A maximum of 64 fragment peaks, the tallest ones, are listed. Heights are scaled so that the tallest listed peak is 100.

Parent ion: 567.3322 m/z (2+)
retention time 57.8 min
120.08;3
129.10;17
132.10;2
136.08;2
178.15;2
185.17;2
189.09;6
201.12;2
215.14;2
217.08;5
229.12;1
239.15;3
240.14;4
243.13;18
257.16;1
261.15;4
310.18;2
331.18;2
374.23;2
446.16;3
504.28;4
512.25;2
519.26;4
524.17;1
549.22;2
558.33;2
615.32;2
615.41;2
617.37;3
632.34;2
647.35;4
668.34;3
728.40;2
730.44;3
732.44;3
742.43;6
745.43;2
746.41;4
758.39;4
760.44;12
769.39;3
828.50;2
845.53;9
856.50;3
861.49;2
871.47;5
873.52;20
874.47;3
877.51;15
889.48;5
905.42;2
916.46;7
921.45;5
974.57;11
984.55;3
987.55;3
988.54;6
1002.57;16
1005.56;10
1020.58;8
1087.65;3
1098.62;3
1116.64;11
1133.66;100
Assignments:
m/z 132.10: y1+
m/z 261.15: y2+
m/z 374.23: y3+
m/z 615.41: y5+
m/z 730.44: y6+
m/z 877.51: y7+
m/z 1005.56: y8+
m/z 257.16: b2+
m/z 519.26: b4+
m/z 647.35: b5+
m/z 760.44: b6+
m/z 873.52: b7+
m/z 1002.57: b8+
m/z 243.13: y2-H2O+
m/z 987.55: y8-H2O+
m/z 988.54: y8-NH3+
m/z 239.15: b2-H2O+
m/z 240.14: b2-NH3+
m/z 742.43: b6-H2O+
m/z 856.50: b7-NH3+
m/z 984.55: b8-H2O+
m/z 732.44: a6+
m/z 845.53: a7+
m/z 974.57: a8+
m/z 558.33: parent-H2O++
m/z 1133.66: parent+
m/z 504.28: int. FDKI
m/z 120.08: F immonium
Suggested sequence: KQFDKILEL
Confidence: confident, 99%
Close rivals: none found
Modified residues: none
Formula: C53H88N12O15
Calculated mass: 1132.6492 Da
Bonds covered: 8 of 8
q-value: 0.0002

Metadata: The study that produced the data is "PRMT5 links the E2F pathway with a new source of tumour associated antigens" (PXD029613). The sample was prepared from Homo sapiens. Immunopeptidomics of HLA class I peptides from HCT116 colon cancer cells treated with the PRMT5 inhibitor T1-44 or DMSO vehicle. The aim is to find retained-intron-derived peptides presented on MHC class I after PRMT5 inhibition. Enzyme: none (no digestion step). Source instrument: Orbitrap Fusion Lumos.